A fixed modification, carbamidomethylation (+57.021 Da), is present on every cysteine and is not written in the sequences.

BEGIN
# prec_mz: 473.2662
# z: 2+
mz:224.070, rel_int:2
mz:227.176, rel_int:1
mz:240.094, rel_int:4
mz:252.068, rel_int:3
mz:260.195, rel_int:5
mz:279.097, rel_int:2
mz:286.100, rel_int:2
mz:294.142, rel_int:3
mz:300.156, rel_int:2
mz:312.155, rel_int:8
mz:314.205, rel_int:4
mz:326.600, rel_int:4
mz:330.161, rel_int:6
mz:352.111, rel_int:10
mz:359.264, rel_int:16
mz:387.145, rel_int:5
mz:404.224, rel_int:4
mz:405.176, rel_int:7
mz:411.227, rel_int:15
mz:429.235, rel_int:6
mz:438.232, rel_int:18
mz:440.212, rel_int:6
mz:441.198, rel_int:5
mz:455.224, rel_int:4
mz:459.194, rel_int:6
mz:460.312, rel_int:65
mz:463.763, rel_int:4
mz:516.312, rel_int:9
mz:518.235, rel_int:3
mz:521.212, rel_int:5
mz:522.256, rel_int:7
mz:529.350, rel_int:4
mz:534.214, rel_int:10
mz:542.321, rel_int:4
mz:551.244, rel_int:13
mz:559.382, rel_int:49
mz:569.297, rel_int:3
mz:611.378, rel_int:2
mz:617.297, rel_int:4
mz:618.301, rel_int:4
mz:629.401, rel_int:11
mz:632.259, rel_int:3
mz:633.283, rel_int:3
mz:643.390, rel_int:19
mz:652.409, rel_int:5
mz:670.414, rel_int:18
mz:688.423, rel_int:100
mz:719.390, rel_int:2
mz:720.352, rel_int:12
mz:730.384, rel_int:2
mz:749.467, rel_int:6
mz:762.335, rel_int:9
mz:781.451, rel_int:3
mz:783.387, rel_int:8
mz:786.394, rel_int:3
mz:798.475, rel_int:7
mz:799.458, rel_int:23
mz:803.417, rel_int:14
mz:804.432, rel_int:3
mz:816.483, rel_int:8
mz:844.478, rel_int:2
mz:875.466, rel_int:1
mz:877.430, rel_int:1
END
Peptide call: EQEVTVLK (firm, 99%)
Precursor error: -0.0 ppm; Intensity explained: 52%; Source protein: Myosin-11 (MYH11, P35749)
Fragment assignments: 688.423 = y6 | 460.312 = y4 | 559.382 = y5 | 799.458 = y7-NH3 | 670.414 = y6-H2O | 359.264 = y3 | 816.483 = y7 | 798.475 = y7-H2O | 429.235 = internal EVTV | 387.145 = b3 | 260.195 = y2 | 240.094 = b2-H2O | 314.205 = internal TVL

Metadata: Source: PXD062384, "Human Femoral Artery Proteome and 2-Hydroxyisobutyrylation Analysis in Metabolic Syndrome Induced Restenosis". Material from Homo sapiens was analysed. Digestion of the proteins employed trypsin. Acquisition instrument: timsTOF Pro. Where isotope peaks gave a fragment's charge, it was converted to its singly charged m/z.